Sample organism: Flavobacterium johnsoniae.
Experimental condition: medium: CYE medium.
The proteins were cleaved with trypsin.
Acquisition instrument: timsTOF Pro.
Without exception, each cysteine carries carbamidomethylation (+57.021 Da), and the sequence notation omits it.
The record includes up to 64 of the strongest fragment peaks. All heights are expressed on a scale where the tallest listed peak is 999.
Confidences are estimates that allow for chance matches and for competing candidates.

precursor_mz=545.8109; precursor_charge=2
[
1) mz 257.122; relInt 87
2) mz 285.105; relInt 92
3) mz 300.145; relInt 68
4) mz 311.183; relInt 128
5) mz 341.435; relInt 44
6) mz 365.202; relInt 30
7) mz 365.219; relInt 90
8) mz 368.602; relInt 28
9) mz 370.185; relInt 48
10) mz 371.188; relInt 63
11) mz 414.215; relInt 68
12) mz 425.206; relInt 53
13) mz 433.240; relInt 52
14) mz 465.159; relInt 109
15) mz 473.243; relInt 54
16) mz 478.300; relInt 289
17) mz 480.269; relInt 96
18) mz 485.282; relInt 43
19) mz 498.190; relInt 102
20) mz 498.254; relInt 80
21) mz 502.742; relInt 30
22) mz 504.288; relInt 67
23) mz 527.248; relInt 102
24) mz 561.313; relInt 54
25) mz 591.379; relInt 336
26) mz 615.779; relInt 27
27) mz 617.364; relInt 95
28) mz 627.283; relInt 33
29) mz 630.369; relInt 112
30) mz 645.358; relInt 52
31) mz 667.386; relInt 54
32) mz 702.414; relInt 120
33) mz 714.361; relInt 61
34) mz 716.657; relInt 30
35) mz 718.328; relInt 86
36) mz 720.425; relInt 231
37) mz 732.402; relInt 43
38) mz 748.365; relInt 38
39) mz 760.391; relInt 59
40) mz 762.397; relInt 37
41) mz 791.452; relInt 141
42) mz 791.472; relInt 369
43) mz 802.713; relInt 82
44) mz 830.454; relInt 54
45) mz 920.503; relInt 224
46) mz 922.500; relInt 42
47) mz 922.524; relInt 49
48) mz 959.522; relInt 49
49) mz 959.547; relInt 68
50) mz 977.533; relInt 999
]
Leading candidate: IGEAELLFAK [firm]
Calculated monoisotopic mass: 1089.6070 Da
Precursor mass error: +0.2 ppm
Share of listed intensity explained: 53%
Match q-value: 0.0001
Source protein: Methionine--tRNA ligase (metG, A5FLM7)
Organism: Flavobacterium johnsoniae
Neutral mass: 1089.607 Da
Order not shown by the fragments: F8-K10
Marked peaks:
* 365.219 = y(3)
* 371.188 = b(4)
* 478.300 = y(4)
* 480.269 = y(9)-H2O²⁺
* 591.379 = y(5)
* 702.414 = y(6)-H2O
* 720.425 = y(6)
* 791.472 = y(7)
* 920.503 = y(8)
* 959.522 = y(9)-H2O
* 977.533 = y(9)